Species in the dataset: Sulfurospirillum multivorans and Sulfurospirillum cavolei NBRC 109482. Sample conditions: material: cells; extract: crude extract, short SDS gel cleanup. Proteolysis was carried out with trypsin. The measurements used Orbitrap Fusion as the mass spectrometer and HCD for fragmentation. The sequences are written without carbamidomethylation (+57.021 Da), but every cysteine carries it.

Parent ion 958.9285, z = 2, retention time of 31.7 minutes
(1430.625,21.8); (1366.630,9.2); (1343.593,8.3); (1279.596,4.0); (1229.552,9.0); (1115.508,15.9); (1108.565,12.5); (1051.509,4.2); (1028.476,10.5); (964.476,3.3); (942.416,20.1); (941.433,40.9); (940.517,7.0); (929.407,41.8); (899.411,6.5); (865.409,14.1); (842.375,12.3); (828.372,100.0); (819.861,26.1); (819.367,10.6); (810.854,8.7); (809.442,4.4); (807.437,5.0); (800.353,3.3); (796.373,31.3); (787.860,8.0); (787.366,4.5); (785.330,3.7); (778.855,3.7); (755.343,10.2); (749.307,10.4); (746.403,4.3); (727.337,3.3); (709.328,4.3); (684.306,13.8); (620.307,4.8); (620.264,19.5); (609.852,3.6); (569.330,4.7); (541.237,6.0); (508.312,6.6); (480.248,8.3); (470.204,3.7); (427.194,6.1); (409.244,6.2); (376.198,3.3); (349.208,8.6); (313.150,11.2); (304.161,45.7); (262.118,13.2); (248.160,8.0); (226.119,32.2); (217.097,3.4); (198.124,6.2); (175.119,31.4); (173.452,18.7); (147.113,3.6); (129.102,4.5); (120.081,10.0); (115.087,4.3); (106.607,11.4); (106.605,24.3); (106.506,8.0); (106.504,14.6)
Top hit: FNPQSNNSVSSAGM(ox)MTTK
Chance of being right: 95%
Competing matches: none in contention
Molecular formula: C77H125N23O30S2
Monoisotopic mass: 1915.8404 Da
Source protein: 3-amino-5-hydroxybenzoic acid synthase family protein (SMUL_1930, A0AA86E021)
Position in protein: 180-197
Observed mass: 1915.842 Da
Order not shown by the fragments: F1-N2, P3-Q4, G13-M14
Ions assigned:
mz,ion
828.372,y16(2+)
929.407,y9
226.119,int(PQ)
796.373,y16-CH4SO(2+)
819.861,y16-NH3(2+)
1430.625,y14
1115.508,y11
865.409,y9-CH4SO
684.306,y6
262.118,b2
842.375,y8
313.150,int(PQS)
819.367,y16-H2O(2+)
1028.476,y10
755.343,y7
120.081,F immonium
1366.630,y14-CH4SO
1229.552,y12
349.208,y3
480.248,y4
1343.593,y13
248.160,y2
198.124,int(PQ-CO)
427.194,int(NPQS)
541.237,int(PQSNN)
620.307,y6-CH4SO
129.102,y1-H2O
1051.509,y11-CH4SO
1279.596,y13-CH4SO
470.204,b4-NH3
147.113,y1
964.476,y10-CH4SO